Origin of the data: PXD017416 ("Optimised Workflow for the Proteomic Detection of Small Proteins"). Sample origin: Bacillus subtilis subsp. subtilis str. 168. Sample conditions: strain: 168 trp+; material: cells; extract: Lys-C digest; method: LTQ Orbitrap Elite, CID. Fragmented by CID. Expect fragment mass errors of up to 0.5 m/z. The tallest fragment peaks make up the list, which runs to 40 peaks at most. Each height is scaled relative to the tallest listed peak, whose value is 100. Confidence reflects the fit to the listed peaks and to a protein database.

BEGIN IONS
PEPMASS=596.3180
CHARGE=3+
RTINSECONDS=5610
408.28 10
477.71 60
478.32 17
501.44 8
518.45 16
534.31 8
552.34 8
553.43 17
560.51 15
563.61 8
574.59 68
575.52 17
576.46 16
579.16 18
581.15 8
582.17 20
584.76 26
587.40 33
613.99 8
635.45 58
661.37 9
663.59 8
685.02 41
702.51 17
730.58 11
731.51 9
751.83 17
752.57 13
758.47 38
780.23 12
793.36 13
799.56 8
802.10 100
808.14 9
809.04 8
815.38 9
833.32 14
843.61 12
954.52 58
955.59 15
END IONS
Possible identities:
#1 AISFVGSK(carb)PVGEYVYK, probability 0.40
#2 other, probability 0.60
Neutral mass: 1785.932 Da
Interpreted peaks: y8^2 477.71, b5-NH3 501.44, b5 518.45, y9^2 563.61, y11^2 635.45, y12^2 685.02, b14-H2O^2 730.58, y6 758.47, y14^2 802.10, y8 954.52, y8 isotope 955.59